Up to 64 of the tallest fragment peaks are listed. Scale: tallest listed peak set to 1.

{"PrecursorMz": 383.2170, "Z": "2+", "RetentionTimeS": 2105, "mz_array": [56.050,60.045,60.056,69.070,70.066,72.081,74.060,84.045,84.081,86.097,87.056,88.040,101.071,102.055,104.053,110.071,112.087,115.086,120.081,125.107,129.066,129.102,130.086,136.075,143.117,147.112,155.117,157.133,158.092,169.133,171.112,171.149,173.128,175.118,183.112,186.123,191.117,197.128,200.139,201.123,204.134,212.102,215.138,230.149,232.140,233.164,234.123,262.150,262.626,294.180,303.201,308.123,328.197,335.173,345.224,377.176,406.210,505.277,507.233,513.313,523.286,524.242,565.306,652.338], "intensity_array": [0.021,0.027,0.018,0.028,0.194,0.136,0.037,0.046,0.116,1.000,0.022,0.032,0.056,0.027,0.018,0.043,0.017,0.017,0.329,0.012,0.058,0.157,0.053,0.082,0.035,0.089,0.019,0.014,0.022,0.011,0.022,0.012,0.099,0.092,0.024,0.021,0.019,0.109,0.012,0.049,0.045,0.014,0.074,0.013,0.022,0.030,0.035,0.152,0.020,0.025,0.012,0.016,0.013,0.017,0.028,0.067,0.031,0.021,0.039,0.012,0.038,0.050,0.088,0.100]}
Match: LSGYLGR 98%
PTMs: none
Formula: C34H56N10O10
Theoretical neutral mass: 764.4181 Da
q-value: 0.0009
Taxon: Sparus aurata
Peak annotations: y1 = 175.118; y2 = 232.140; y3 = 345.224; y5 = 565.306; y6 = 652.338; b2 = 201.123; y1-NH3 = 158.092; y3-NH3 = 328.197; b2-H2O = 183.112; a2 = 173.128; a3 = 230.149; internal SGY = 308.123; Imm-S = 60.045; Imm-L/I = 86.097; Imm-R-NH3 = 112.087; Imm-Y = 136.075

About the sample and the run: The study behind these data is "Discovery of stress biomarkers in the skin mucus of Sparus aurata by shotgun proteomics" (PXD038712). Sampled organism(s): Sparus aurata. Sample conditions: material: skin mucus; treatment: repeated net-handling. Digestion of the proteins employed trypsin. The experiment used Q Exactive as its mass spectrometer.